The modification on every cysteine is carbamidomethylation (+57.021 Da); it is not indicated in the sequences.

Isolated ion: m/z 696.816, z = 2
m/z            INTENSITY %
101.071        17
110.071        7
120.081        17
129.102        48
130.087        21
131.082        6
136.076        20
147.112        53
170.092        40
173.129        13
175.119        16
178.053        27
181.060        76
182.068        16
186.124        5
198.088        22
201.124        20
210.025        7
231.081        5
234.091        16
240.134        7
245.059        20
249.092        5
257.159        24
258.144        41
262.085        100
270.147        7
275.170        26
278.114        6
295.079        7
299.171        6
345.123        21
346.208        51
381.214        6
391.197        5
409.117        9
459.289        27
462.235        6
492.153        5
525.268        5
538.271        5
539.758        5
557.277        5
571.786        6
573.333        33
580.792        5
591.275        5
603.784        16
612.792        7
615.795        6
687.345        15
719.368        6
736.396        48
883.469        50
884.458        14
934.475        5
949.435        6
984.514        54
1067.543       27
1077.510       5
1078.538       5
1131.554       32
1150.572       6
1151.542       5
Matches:
* NM[+15.9949]M[+15.9949]TFYNLAQK (confidence 0.99)
Calculated mass: 1391.6214 Da
Backbone bonds with an ion: 9 of 10
Taxon: Dictyostelium discoideum
Measured neutral mass: 1391.617 Da
Fragment assignments: 147.112 y(1), 275.170 y(2), 346.208 y(3), 459.289 y(4), 573.333 y(5), 736.396 y(6), 883.469 y(7), 984.514 y(8), 1131.554 y(9), 262.085 b(2), 409.117 b(3), 129.102 y(1)-H2O, 130.087 y(1)-NH3, 257.159 y(2)-H2O, 258.144 y(2)-NH3, 719.368 y(6)-NH3, 1067.543 y(9)-CH4SO, 557.277 y(9)-H2O++, 198.088 b(2)-CH4SO, 245.059 b(2)-NH3, 345.123 b(3)-CH4SO, 492.153 b(4)-H2O, 234.091 a(2), 231.081 internal M[+15.9949]T-H2O, 249.092 internal M[+15.9949]T, 278.114 internal YN, 295.079 internal M[+15.9949]M[+15.9949], 299.171 internal NLA, 391.197 internal YNL, 462.235 internal YNLA, 101.071 immonium Q, 120.081 immonium F, 136.076 immonium Y

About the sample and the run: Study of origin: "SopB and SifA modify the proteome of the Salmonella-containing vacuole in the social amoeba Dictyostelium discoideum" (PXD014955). Species listed for the study: Dictyostelium discoideum and Salmonella enterica subsp. enterica serovar Typhimurium str. 14028S. Protease used: trypsin. MS2 spectra: HCD, acquired on Q Exactive.